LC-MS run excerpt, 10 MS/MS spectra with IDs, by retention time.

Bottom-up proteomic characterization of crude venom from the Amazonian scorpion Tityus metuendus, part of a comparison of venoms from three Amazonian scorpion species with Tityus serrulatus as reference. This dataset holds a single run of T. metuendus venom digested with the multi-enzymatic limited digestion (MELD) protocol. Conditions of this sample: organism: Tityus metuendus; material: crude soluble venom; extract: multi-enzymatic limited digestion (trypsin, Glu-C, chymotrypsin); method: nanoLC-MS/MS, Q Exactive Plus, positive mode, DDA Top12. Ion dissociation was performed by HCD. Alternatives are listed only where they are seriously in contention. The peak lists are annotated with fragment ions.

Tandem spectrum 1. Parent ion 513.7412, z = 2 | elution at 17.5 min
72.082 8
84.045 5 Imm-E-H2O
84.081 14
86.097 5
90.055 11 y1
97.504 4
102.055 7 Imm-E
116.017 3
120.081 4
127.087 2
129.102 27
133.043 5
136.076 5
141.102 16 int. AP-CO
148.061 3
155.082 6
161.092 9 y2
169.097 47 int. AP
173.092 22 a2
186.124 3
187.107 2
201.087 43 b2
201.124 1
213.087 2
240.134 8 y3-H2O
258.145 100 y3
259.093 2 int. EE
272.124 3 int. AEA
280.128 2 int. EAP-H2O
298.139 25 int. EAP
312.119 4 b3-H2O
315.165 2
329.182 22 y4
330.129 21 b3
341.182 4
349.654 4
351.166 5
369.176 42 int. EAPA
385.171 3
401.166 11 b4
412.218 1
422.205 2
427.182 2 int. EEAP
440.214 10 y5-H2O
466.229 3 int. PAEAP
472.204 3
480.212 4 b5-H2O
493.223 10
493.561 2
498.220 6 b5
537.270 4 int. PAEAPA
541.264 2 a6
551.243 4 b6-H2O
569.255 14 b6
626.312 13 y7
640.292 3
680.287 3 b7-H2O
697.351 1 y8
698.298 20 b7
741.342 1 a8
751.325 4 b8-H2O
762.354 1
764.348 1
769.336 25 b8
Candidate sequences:
1. AEEAPAEAPAA (99%)

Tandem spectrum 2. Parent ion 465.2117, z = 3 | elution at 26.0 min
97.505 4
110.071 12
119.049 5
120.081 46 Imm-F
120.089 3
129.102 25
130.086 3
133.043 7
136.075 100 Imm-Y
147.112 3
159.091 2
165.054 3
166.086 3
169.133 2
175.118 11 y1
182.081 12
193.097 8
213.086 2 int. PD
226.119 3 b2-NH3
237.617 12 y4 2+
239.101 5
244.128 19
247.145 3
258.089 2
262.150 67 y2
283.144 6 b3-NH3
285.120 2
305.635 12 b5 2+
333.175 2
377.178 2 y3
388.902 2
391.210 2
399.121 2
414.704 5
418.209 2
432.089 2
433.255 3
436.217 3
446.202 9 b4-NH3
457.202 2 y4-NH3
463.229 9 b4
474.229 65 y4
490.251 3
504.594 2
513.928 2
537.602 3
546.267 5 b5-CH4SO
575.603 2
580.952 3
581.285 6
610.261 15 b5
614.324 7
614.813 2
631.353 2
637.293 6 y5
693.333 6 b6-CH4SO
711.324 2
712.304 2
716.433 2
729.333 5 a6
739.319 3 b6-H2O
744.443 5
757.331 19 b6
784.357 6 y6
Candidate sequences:
1. KNGYM[Oxidation]FYPDSR (98%)

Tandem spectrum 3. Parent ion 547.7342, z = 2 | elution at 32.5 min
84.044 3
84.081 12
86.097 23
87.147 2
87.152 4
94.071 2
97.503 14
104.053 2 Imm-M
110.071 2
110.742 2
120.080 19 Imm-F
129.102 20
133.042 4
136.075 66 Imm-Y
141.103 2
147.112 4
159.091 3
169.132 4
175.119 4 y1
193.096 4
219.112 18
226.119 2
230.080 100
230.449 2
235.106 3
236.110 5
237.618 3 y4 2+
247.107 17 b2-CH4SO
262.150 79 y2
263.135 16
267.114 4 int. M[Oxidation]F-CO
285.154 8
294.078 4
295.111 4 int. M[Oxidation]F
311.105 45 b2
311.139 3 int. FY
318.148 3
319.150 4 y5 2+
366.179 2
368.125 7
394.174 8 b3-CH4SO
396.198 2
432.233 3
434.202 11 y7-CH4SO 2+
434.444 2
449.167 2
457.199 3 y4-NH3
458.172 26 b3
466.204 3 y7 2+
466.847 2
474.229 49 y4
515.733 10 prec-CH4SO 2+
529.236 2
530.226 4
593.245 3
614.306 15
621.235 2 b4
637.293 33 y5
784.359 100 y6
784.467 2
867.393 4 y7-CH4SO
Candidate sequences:
1. YM[Oxidation]FYPDSR (95%)

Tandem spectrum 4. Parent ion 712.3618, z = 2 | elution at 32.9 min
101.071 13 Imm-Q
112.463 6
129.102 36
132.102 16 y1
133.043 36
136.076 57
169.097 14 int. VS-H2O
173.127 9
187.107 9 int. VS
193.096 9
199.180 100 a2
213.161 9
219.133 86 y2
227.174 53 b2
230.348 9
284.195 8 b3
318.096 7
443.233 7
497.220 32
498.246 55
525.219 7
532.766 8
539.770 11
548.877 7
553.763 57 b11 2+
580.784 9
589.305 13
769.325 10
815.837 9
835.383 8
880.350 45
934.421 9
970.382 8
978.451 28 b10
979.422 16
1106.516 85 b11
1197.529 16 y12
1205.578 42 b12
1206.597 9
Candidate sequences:
1. LLGSPHDGSNQVSL (90%)

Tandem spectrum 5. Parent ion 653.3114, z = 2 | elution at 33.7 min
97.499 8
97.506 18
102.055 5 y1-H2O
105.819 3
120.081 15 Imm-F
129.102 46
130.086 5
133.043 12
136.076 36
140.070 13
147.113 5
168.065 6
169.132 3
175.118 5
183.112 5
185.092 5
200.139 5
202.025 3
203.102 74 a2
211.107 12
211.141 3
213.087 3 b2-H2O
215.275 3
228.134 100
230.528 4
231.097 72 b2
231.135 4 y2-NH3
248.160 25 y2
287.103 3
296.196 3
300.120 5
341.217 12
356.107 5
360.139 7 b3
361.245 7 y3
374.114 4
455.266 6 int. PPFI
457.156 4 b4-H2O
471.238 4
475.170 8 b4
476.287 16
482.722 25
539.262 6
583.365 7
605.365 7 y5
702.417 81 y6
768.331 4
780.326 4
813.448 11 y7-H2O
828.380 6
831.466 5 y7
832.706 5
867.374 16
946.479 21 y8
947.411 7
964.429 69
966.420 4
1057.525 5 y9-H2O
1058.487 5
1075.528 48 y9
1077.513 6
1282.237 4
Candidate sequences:
1. TEEDEPPFIKT (98%)

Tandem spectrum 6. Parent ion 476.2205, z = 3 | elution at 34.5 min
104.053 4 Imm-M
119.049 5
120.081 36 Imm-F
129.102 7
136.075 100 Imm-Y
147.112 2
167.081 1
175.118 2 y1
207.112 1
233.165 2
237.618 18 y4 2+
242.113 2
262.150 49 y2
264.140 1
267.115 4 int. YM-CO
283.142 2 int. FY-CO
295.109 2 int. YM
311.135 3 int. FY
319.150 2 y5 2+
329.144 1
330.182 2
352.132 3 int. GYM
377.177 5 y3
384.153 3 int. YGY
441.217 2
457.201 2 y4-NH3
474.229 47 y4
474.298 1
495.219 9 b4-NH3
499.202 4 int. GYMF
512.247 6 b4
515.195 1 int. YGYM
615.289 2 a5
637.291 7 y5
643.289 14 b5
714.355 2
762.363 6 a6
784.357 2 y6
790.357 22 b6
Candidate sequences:
1. KYGYMFYPDSR (98%)

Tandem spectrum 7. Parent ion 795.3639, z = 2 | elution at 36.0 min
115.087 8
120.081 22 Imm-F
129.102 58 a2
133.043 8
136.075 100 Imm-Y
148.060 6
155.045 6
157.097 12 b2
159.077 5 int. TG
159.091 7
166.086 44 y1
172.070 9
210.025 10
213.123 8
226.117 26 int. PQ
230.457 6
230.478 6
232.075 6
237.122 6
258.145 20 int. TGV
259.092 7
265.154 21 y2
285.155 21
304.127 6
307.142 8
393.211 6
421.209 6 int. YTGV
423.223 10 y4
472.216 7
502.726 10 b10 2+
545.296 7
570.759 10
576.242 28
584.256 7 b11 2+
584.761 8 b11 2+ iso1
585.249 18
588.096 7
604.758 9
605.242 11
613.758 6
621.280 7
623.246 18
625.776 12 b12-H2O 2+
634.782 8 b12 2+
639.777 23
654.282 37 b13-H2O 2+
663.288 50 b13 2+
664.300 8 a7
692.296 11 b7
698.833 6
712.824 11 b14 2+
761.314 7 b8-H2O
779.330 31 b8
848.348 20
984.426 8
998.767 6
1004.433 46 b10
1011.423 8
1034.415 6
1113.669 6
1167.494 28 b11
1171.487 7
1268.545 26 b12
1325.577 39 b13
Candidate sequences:
1. GVPHDGESPQYTGVF (95%)

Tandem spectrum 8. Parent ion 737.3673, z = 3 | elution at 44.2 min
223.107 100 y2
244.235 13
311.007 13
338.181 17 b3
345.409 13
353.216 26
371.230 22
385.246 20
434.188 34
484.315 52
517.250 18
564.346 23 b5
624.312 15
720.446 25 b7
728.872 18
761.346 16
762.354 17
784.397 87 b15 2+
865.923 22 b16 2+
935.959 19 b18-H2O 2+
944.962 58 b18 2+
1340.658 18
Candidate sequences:
1. ISHLLGVPHDGESPQYTGVFG (90%)

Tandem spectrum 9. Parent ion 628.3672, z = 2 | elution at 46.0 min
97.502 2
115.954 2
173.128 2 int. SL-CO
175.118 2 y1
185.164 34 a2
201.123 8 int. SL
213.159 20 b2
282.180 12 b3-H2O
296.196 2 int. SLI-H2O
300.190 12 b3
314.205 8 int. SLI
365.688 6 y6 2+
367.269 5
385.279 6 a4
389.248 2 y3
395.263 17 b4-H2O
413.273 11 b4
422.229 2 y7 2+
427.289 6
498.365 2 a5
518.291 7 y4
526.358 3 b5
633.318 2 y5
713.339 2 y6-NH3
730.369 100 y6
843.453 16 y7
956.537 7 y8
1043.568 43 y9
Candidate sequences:
1. LVSLIPDETLR (99%)

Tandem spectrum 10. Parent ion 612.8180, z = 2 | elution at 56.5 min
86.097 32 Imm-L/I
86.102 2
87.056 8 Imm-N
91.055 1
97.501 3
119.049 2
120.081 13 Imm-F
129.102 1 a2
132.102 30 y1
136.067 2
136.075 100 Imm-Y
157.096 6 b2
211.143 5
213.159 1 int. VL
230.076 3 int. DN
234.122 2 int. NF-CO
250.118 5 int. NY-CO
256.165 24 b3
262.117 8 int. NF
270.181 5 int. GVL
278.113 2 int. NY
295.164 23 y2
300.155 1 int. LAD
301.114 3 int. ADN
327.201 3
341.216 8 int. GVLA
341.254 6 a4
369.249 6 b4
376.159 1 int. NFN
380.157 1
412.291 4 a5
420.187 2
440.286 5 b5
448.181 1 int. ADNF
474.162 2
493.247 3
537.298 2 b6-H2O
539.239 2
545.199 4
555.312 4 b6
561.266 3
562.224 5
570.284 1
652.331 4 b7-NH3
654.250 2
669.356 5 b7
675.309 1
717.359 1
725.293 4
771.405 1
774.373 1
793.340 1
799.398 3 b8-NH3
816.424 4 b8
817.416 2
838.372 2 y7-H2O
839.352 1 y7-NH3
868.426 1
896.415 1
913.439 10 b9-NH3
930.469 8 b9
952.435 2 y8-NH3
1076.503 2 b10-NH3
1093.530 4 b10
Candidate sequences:
1. VGVLADNFNYL (99%)